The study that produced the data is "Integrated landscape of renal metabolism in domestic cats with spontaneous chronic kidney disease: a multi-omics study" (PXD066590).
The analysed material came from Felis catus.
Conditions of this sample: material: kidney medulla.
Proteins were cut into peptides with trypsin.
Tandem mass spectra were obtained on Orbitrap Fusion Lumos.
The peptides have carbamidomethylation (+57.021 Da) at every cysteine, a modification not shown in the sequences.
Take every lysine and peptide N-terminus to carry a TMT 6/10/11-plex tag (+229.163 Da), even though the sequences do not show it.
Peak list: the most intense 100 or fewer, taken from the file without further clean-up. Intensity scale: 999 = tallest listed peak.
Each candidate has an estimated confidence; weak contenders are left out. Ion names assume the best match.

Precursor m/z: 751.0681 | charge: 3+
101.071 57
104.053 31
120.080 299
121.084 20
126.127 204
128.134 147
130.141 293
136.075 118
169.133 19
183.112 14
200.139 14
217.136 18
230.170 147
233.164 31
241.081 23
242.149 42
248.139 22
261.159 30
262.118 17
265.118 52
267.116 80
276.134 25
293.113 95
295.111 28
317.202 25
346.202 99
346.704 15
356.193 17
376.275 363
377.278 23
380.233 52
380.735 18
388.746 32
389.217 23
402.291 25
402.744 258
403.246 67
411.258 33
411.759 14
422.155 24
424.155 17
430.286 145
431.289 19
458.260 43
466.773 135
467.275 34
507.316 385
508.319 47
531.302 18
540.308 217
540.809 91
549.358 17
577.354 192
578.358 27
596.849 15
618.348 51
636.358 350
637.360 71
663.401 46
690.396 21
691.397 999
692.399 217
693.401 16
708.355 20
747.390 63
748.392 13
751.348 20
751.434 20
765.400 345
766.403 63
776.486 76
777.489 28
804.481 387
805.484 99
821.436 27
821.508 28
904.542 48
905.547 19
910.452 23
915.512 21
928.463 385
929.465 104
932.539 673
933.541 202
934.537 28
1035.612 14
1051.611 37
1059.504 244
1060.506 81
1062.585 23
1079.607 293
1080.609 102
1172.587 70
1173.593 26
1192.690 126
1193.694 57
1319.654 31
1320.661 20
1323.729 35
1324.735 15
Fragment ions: 376.28 -> y1, 507.32 -> y2, 636.36 -> y3, 765.40 -> y4, 928.46 -> y5, 1059.50 -> y6, 1172.59 -> y7, 1319.65 -> y8, 317.20 -> b1, 430.29 -> b2, 577.35 -> b3, 691.40 -> b4, 804.48 -> b5, 932.54 -> b6, 1079.61 -> b7, 1192.69 -> b8, 1323.73 -> b9, 618.35 -> y3-H2O, 747.39 -> y4-H2O, 910.45 -> y5-H2O, 915.51 -> b6-NH3, 1062.59 -> b7-NH3, 402.29 -> a2, 549.36 -> a3, 663.40 -> a4, 776.49 -> a5, 904.54 -> a6, 1051.61 -> a7, 233.16 -> int. LF-CO, 242.15 -> int. IQ, 248.14 -> int. QF-CO, 261.16 -> int. LF, 262.12 -> int. FN, 265.12 -> int. YE-CO, 267.12 -> int. MY-CO, 276.13 -> int. QF, 293.11 -> int. YE, 295.11 -> int. MY, 356.19 -> int. NIQ, 389.22 -> int. IQF, 422.16 -> int. YEE, 424.16 -> int. MYE, 101.07 -> imm Q, 104.05 -> imm M, 120.08 -> imm F, 136.08 -> imm Y, 230.17 -> tag ion, 126.13 -> reporter, 128.13 -> reporter, 130.14 -> reporter, 121.08 -> imm F iso1, 377.28 -> y1 iso1, 431.29 -> b2 iso1, 508.32 -> y2 iso1, 578.36 -> b3 iso1, 637.36 -> y3 iso1, 692.40 -> b4 iso1, 693.40 -> b4 iso2, 748.39 -> y4-H2O iso1, 766.40 -> y4 iso1, 777.49 -> a5 iso1, 805.48 -> b5 iso1, 905.55 -> a6 iso1, 929.47 -> y5 iso1, 933.54 -> b6 iso1, 934.54 -> b6 iso2, 1060.51 -> y6 iso1, 1080.61 -> b7 iso1, 1173.59 -> y7 iso1, 1193.69 -> b8 iso1, 1320.66 -> y8 iso1, 1324.74 -> b9 iso1
What it could be: {"SLFNIQFLMYEEMK": "high"}
Molecular formula: C99[13C]8H165N19[15N]2O27S2; Theoretical neutral mass: 2250.1834 Da; Mass error: -0.4 ppm; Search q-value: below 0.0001; Protein match: Sulfotransferase (LOC101091113, A0ABI7XJ22); Position in protein: 193-206; Order not fixed by the main ion series: none